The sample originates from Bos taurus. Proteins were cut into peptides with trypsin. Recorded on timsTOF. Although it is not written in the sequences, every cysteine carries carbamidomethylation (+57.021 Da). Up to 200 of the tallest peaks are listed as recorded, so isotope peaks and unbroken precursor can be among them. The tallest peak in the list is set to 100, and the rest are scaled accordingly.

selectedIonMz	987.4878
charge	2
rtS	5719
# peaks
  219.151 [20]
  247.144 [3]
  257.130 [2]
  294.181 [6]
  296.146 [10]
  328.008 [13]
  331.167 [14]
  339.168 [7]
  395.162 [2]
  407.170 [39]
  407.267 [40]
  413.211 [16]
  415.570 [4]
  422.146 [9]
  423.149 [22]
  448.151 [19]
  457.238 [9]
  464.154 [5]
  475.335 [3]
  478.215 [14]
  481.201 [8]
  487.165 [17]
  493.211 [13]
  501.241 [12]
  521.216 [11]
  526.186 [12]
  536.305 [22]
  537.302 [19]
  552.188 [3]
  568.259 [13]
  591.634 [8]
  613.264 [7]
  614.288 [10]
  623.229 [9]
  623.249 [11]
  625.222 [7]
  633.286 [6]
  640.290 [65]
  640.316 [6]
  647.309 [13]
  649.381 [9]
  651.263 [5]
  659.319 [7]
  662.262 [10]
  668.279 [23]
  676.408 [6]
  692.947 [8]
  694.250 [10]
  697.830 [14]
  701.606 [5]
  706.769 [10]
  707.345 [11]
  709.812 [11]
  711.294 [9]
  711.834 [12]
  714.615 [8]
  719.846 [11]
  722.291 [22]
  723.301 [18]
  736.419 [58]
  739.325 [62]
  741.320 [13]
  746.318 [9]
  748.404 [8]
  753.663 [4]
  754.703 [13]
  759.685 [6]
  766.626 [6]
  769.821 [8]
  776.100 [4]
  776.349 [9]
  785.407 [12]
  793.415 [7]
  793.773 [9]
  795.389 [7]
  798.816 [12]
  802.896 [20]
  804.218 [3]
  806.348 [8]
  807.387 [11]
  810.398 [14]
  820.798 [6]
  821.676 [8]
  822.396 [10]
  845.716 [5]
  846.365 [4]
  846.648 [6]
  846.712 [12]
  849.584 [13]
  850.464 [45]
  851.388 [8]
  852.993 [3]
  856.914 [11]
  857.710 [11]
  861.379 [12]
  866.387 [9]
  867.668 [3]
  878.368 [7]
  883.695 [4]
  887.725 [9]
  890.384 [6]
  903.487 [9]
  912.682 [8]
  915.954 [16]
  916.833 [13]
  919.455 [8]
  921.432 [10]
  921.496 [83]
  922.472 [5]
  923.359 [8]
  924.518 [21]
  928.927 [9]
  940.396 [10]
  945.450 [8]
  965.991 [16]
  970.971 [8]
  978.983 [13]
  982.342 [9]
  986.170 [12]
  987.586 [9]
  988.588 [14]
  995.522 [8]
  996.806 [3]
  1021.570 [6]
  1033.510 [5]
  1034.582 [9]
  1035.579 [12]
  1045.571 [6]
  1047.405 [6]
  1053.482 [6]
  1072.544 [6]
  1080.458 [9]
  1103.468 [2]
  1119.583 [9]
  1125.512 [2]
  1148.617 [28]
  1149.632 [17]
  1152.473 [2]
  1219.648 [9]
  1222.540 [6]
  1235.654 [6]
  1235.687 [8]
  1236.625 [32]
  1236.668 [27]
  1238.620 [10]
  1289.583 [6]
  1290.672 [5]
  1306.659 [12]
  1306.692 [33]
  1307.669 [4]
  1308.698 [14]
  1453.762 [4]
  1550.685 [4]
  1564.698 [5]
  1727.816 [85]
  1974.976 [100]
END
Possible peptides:
#1 FVCNFASNLANSLELFK | firm
Modifications: only the fixed ones
Molecular formula: C90H136N22O26S
Calculated monoisotopic mass: 1972.9717 Da
Precursor mass error: -5.4 ppm
Share of listed intensity explained: 37%
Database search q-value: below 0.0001
Organism: Bos taurus
Stretches of unproven order: F1-V2, F16-K17
Fragment assignments:
- 219.151: a(2)
- 247.144: b(2)
- 294.181: y(2)
- 407.170: b(3)
- 407.267: y(3)
- 413.211: int NLAN
- 422.146: int CNF
- 521.216: b(4)
- 536.305: y(4)
- 640.290: a(5)
- 649.381: y(5)
- 651.263: b(5)-NH3
- 668.279: b(5)
- 722.291: b(6)-NH3
- 736.419: y(6)
- 739.325: b(6)
- 850.464: y(7)
- 903.487: y(8)-H2O
- 921.496: y(8)
- 923.359: b(8)-NH3
- 940.396: b(8)
- 978.983: p-NH3^2
- 1034.582: y(9)
- 1053.482: b(9)
- 1148.617: y(10)
- 1235.654: y(11)
- 1306.692: y(12)
- 1453.762: y(13)
- 1550.685: b(14)-NH3
- 1727.816: y(15)